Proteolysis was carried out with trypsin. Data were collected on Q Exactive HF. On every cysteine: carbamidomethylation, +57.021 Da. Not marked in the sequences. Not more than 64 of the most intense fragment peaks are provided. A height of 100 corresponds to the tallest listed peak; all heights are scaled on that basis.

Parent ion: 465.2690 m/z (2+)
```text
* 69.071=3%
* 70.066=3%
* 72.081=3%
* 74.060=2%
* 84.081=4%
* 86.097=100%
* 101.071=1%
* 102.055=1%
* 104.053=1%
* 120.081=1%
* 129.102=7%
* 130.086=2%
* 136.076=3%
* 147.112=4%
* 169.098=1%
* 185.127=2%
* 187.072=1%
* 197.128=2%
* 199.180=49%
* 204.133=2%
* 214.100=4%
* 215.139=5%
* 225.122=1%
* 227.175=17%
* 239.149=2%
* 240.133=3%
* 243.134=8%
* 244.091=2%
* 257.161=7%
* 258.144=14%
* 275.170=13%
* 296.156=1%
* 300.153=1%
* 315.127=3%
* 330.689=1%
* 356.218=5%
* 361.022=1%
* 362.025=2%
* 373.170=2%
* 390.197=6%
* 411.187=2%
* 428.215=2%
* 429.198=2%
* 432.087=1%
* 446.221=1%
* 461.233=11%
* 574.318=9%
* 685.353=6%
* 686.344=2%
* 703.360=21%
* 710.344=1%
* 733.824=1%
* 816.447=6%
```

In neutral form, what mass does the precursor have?
M = (m/z − 1.00728) × 2 = 928.523 Da.

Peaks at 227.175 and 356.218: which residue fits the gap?
The interval measures 129.043 and matches glutamate (E), residue mass 129.043.

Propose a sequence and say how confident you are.
ILEIADQK
P(correct): 0.99

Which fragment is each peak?
147.112 is y1, 275.170 is y2, 390.197 is y3, 461.233 is y4, 574.318 is y5, 703.360 is y6, 816.447 is y7, 227.175 is b2, 356.218 is b3, 129.102 is y1-H2O, 130.086 is y1-NH3, 257.161 is y2-H2O, 258.144 is y2-NH3, 373.170 is y3-NH3, 685.353 is y6-H2O, 199.180 is a2, 185.127 is int IA, 187.072 is int AD, 215.139 is int LE-CO, 225.122 is int LE-H2O, 243.134 is int LE, 244.091 is int DQ, 300.153 is int IAD, 315.127 is int ADQ, 428.215 is int IADQ, 429.198 is int EIAD, 84.081 is imm. K-NH3, 86.097 is imm. L/I, 101.071 is imm. Q, 102.055 is imm. E

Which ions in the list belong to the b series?
b2 and b3.

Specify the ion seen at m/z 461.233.
mz=461.233; ion=y4; description=the last 4 residues (ADQK), charge 1+

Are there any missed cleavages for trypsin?
The peptide contains none.

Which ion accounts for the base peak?
What appears at m/z 86.097 is imm. L/I, namely the immonium ion of leucine or isoleucine.